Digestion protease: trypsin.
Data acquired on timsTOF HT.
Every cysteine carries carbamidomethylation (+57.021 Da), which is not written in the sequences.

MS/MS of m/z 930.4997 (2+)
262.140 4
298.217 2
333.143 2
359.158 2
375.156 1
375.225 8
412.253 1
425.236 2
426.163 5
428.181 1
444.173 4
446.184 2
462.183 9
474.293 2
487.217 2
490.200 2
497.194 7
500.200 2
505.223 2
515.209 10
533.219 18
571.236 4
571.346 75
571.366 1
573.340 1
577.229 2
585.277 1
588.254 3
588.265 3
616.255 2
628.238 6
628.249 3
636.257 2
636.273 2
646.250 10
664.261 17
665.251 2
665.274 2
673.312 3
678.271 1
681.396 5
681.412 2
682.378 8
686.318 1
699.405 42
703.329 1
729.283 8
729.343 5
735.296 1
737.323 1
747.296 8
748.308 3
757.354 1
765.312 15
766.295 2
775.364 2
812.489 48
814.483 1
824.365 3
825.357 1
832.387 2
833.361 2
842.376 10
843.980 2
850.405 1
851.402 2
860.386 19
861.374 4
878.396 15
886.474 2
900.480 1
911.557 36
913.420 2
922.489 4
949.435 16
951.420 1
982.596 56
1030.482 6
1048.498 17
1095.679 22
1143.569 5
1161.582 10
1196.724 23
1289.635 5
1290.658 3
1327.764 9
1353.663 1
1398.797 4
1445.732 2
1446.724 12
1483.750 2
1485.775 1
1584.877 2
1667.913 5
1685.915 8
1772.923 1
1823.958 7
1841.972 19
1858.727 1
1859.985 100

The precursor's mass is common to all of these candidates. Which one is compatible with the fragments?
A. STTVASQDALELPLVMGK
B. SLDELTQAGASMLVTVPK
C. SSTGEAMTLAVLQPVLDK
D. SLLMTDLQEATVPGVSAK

SSTGEAMTLAVLQPVLDK, choice C. How many b and y ions does each candidate match? 1 for A, 1 for B, 25 for C and 1 for D.

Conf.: 99%
Labelled peaks:
y2+ +DK 262.14
y3+ +L 375.23
y4+ +V 474.29
y5+ +P 571.35
y6+ +Q 699.41
y7+ +L 812.49
y8+ +V 911.56
y9+ +A 982.60
y10+ +L 1095.68
y11+ +T 1196.72
y12+ +M 1327.76
y13+ +A 1398.80
y15+ +GE 1584.88
y16+ +T 1685.92
b4+ 333.14
b5+ +E 462.18
b6+ +A 533.22
b7+ +M 664.26
b8+ +T 765.31
b9+ +L 878.40
b10+ +A 949.44
b11+ +V 1048.50
b12+ +L 1161.58
b13+ +Q 1289.64
b15+ +PV 1485.78
y6-H2O+ 681.40
y6-NH3+ 682.38
y16-H2O+ 1667.91
b5-H2O+ 444.17
b6-H2O+ 515.21
b7-H2O+ 646.25
b8-H2O+ 747.30
b9-H2O+ 860.39
b11-H2O+ 1030.48
b12-H2O+ 1143.57
a6+ 505.22
a9+ 850.41
precursor+ 1859.99
internal-TGEA 359.16
internal-AVLQ 412.25